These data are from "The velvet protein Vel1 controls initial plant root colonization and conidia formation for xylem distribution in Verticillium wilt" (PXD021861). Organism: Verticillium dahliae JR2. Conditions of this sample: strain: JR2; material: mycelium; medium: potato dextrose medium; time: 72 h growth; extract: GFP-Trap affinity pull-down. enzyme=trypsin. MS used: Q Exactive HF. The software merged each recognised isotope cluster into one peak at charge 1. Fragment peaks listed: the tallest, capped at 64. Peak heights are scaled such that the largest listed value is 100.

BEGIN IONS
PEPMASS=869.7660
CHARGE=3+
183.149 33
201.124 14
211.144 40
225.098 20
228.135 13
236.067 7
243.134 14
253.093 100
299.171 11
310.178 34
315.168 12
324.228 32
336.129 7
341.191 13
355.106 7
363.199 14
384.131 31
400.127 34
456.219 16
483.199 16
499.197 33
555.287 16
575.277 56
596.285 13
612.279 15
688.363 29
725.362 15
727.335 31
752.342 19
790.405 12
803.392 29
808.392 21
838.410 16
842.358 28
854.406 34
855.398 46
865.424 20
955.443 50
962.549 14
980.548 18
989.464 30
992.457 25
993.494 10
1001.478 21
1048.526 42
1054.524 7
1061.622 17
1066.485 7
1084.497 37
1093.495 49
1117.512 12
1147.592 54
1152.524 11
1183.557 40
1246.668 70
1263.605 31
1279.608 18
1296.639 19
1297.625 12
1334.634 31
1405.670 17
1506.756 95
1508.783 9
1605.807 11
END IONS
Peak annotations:
| m/z | ion |
|---|---|
| 363.20 | y3 +STR |
| 575.28 | y5 +PD |
| 688.36 | y6 +L |
| 803.39 | y7 +D |
| 989.46 | y8 +W |
| 1152.52 | y9 +Y |
| 962.55 | b9 |
| 1061.62 | b10 +V |
Suggested sequence: KPLNPIIGEVFSC[Carbamidomethyl]YWDLPDSTR
Reliability: 90%
Modifications: carbamidomethylation on C13
Calculated mass: 2606.2839 Da
Matched intensity: 12%
Backbone bonds with an ion: 8 of 21
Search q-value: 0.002
Residues whose order the peaks leave open: K1-E9, F11-C13, P18-D19, S20-R22
Probably co-isolated: DHM[Oxidation]VLLEFVTAAGITHGMDELYK (3+), giving b2 253.09, y2 310.18, b3 400.13, b4 499.20, b5 612.28, b6 725.36, b7 854.41, b8 1001.48, y9 1093.50, y11 1263.61, y12 1334.63, y13 1405.67